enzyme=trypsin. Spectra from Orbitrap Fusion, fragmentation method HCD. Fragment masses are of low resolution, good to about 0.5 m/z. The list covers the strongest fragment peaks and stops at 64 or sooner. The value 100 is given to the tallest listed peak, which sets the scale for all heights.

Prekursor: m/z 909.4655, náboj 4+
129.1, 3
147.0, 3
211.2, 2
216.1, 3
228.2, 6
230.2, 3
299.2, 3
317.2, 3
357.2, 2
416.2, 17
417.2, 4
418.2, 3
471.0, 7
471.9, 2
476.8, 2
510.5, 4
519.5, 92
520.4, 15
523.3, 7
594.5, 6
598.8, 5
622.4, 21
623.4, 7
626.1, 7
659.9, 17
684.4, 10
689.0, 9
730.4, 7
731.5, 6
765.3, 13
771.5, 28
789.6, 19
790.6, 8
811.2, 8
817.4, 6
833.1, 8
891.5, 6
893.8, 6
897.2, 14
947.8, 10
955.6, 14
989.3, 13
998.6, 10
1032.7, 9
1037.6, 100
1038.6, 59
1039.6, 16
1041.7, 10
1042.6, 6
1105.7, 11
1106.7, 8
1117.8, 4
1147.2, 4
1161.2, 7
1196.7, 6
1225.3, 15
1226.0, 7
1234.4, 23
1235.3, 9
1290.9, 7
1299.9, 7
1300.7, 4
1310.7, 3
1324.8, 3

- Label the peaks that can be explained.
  {"147.0": "y1", "416.2": "y4", "730.4": "y7", "471.0": "y9 2+", "1037.6": "y10", "519.5": "y10 2+", "1324.8": "y13", "228.2": "b2", "357.2": "b3", "476.8": "b9 2+", "1196.7": "b11", "598.8": "b11 2+", "1310.7": "b12", "684.4": "b13 2+", "789.6": "b15 2+", "833.1": "b16 2+", "897.2": "b17 2+", "947.8": "b18 2+", "1041.7": "b20 2+", "1105.7": "b21 2+", "771.5": "b22 3+", "1299.9": "b25 2+", "129.1": "y1-H2O", "230.2": "y2-H2O", "211.2": "b2-NH3", "1032.7": "b20-H2O 2+", "1147.2": "b22-H2O 2+", "1234.4": "b24-H2O 2+", "417.2": "y4 13C", "1038.6": "y10 13C"}

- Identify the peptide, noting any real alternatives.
  VQEGKDSAHLMNGPISQTTSQTSSIPPLSQVPATK
P(correct): 0.99

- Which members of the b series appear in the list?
  b2, b3, b9, b11, b12, b13, b15, b16, b17, b18, b20, b21, b22 and b25.

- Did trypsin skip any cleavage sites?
  1 (after K5).

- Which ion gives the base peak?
  m/z 1037.6, ion y10, the last 10 residues (PPLSQVPATK), charge 1+.

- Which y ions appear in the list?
  y1, y4, y7, y9, y10 and y13.